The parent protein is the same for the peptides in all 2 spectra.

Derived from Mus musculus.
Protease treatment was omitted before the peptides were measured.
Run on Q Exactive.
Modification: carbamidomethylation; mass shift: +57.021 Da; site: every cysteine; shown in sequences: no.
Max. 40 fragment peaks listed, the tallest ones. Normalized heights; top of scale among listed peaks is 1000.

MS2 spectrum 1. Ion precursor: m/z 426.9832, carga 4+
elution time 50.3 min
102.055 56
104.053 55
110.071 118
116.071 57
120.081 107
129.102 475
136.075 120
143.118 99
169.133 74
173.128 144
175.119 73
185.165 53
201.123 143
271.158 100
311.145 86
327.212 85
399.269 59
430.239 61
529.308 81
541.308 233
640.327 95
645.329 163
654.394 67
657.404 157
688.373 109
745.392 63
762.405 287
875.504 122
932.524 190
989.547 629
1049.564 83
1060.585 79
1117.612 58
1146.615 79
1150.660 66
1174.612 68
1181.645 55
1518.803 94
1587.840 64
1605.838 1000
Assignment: VSRTSGGAGGLGSLRSSR [99%]
Fragment assignments: y17 = 1605.838 | y10 = 989.547 | y9 = 932.524 | b7 = 645.329 | int SL-CO = 173.128 | int SL = 201.123 | y8 = 875.504 | y6-NH3 = 688.373 | y16 = 1518.803 | y11 = 1060.585 | y1 = 175.119 | y17-H2O = 1587.840 | y7-NH3 = 745.392 | y12 = 1117.612

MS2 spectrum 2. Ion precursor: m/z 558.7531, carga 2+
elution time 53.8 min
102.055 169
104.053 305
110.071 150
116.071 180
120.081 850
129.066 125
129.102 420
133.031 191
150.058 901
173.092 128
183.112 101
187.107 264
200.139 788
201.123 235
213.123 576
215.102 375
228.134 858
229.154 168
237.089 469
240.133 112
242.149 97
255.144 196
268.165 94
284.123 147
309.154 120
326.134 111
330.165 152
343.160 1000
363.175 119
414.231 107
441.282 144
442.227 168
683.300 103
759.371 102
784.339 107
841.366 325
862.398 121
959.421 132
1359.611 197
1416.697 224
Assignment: AGFGTKGSSSSM [99%]
Fragment assignments: y1 = 150.058 | imm(F) = 120.081 | y2 = 237.089 | y9 = 841.366 | imm(M) = 104.053 | b2 = 129.066 | b10-H2O = 862.398 | y8 = 784.339 | y7 = 683.300

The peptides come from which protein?
Desmin (Des, P31001).

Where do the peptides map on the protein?
AGFGTKGSSSSM (38-49), VSRTSGGAGGLGSLRSSR (56-73).

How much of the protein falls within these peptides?
covered=30; length=469 residues; coverage=6%